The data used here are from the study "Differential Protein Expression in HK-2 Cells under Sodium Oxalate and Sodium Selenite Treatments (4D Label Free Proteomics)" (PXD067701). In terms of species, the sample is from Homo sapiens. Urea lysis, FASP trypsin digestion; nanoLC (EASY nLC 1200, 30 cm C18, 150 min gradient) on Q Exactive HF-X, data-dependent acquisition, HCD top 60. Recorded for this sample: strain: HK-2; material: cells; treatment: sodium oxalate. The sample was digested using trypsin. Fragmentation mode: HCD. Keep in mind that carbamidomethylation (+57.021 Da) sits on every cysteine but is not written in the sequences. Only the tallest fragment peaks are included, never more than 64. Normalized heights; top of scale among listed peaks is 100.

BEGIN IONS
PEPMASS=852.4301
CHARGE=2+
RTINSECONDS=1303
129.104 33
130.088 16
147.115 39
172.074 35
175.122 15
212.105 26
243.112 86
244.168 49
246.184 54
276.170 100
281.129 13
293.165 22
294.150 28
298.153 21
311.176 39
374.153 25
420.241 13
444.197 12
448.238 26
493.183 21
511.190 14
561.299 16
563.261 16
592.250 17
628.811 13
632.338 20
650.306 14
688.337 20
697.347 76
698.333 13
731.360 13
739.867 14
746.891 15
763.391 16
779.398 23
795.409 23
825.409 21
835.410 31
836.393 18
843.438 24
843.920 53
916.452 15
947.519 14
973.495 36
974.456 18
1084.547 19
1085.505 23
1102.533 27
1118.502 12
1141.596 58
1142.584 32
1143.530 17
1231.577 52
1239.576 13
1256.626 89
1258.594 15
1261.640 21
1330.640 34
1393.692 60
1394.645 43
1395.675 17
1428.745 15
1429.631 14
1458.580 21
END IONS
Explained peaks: 175.12 (y1) | 212.11 (b2) | 276.17 (y2) | 293.17 (b3-H2O) | 294.15 (b3-NH3) | 311.18 (b3) | 420.24 (a4) | 448.24 (b4) | 563.26 (b5) | 628.81 (y11 2+) | 650.31 (y5) | 688.34 (y12-H2O 2+) | 697.35 (y12 2+) | 746.89 (y13 2+) | 763.39 (y6) | 795.41 (y14 2+) | 843.44 (p-H2O 2+) | 843.92 (p-NH3 2+) | 947.52 (y8) | 1141.60 (y10) | 1256.63 (y11) | 1393.69 (y12)
Sequence: NPVHN(+0.98)GHALLMQDTR (prob. 99%)
PTMs: deamidation on N5
Cleavages seen: 10 of 14
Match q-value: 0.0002
Protein: Bifunctional 3'-phosphoadenosine 5'-phosphosulfate synthase 2 (PAPSS2, O95340)
Species: Homo sapiens
Order not shown by the fragments: G6-H7, A8-L9, M11-D13